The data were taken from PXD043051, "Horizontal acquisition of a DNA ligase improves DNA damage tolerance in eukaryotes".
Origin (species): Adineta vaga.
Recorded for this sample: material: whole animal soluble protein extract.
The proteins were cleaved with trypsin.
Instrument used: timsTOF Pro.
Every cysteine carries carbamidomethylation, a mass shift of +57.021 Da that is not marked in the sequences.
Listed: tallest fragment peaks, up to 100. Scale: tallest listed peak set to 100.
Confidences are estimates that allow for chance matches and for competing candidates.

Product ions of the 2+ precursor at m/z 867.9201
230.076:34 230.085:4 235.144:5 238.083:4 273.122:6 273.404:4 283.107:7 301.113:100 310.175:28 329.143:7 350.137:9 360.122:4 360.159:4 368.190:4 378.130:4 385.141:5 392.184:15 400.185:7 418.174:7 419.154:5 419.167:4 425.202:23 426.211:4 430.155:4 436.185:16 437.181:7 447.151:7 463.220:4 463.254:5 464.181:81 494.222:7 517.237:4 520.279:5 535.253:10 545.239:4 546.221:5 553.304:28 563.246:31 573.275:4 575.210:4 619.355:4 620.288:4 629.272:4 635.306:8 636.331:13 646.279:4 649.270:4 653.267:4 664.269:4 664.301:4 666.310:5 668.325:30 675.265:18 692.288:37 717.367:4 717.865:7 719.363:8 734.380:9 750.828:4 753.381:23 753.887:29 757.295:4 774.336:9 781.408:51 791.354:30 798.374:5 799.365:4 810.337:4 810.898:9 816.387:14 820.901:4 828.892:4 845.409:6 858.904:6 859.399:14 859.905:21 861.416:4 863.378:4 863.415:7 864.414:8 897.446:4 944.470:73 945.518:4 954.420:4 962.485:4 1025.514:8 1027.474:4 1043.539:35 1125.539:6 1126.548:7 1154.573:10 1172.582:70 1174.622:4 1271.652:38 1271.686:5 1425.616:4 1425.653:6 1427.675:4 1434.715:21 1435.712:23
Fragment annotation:
310.175,y2 +YK
425.202,y3 +D
553.304,y4 +K
668.325,y5 +D
781.408,y6 +L
944.470,y7 +Y
1043.539,y8 +V
1172.582,y9 +E
1271.652,y10 +V
636.331,y10^2
1434.715,y11 +Y
717.865,y11^2
753.381,y12^2 +A
810.898,y13^2 +D
230.076,b2 +ND
301.113,b3 +A
464.181,b4 +Y
563.246,b5 +V
692.288,b6 +E
791.354,b7 +V
954.420,b8 +Y
1425.653,b12
1154.573,y9-H2O
283.107,b3-H2O
447.151,b4-NH3
545.239,b5-H2O
546.221,b5-NH3
675.265,b6-NH3
774.336,b7-NH3
273.122,a3
436.185,a4
535.253,a5
858.904,precursor-H2O^2
859.399,precursor-NH3^2
350.137,internal-DAY
392.184,internal-YVE
463.220,internal-AYVE
520.279,internal-YLDK
753.887,y12^2 13C
859.905,precursor-NH3^2 13C
1435.712,y11 13C
Best candidate: NDAYVEVYLDKDYK (0.99)
Calculated mass: 1733.8148 Da
Observed mass: 1733.826 Da
Residues the ladder does not order: Y13-K14